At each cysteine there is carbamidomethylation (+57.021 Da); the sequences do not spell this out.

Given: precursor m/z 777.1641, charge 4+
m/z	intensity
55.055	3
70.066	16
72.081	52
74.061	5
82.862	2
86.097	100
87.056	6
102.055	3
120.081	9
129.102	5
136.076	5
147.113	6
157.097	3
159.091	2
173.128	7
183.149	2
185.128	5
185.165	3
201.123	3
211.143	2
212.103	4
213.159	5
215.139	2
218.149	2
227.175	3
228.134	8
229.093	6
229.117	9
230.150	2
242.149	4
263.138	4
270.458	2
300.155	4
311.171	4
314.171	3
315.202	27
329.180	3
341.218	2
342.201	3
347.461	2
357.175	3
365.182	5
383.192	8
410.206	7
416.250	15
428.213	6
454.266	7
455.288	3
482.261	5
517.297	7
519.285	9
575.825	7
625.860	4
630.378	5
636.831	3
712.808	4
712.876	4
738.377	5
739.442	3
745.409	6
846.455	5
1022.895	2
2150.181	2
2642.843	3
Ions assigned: imm(P) (70.066), imm(V) (72.081), y(1)^2+ (74.061), imm(L/I) (86.097), imm(N) (87.056), imm(E) (102.055), y(1)-H2O (129.102), y(1) (147.113), internal GV (157.097), b(2) (185.128), internal VL-CO (185.165), y(2)-NH3 (201.123), internal NP (212.103), internal VL (213.159), internal IT (215.139), y(2) (218.149), internal LL (227.175), internal AGV (228.134), internal NN (229.093), internal VE (229.117), internal VEA (300.155), internal PNV (311.171), b(3) (314.171), y(3) (315.202), internal LVE (342.201), internal VEAG (357.175), b(4)-H2O (410.206), y(4) (416.250), b(4) (428.213), internal LLVE (455.288), y(5) (517.297), y(6) (630.378), y(12)^2+ (636.831), b(7) (738.377), y(7) (745.409), y(8) (846.455)
Best match: LAENPNVSVLLVEAGVNNPSEITDITTPAK (90%)
Theoretical neutral mass: 3104.6241 Da
Error: +1.0 ppm
Backbone bonds with an ion: 13 of 29
Taxon: Cryptococcus neoformans

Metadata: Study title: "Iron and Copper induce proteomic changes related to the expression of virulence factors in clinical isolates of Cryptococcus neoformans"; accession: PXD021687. Origin (species): Cryptococcus neoformans VNI. Sample conditions: strain: clinical isolate 2807 (VNI); material: cytoplasmic protein extract of yeast cells; medium: minimal medium. The enzyme used for digestion was trypsin. Spectra from Q Exactive HF.